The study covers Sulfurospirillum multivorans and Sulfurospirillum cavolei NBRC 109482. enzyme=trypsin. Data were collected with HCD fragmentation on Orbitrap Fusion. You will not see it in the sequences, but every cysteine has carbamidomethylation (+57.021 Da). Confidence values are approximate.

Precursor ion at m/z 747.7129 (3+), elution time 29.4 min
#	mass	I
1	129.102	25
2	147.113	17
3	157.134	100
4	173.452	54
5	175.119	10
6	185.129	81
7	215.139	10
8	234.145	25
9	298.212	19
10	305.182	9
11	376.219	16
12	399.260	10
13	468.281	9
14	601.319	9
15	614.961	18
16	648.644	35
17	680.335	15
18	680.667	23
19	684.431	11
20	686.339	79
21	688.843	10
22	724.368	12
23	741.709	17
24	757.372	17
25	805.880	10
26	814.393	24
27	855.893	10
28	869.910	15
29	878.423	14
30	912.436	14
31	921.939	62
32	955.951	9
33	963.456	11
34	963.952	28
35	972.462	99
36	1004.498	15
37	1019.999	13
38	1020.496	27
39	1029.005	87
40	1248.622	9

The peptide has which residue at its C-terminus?
Lysine, written K.

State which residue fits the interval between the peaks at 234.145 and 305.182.
The spacing comes out at 71.037. That corresponds to alanine (A), residue mass 71.037.

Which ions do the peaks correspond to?
y1+ (147.113), y2+ (234.145), y3+ (305.182), y4+ (376.219), y12+ (1248.622), y13++ (688.843), y14++ (757.372), y15++ (814.393), y16++ (878.423), y17++ (921.939), y18++ (972.462), y18+++ (648.644), y19++ (1029.005), y19+++ (686.339), b2+ (185.129), b3+ (298.212), b4+ (399.260), b19++ (1004.498), y1-H2O+ (129.102), y13-NH3++ (680.335), y15-NH3++ (805.880), y16-NH3++ (869.910), y18-H2O++ (963.456), y18-NH3++ (963.952), y19-H2O++ (1019.999), y19-NH3++ (1020.496), b5-H2O+ (468.281), a2+ (157.134), precursor-H2O+++ (741.709), int(LT) (215.139)

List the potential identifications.
AILTSQNHQSGTDRINEAASK
Confidence: 99%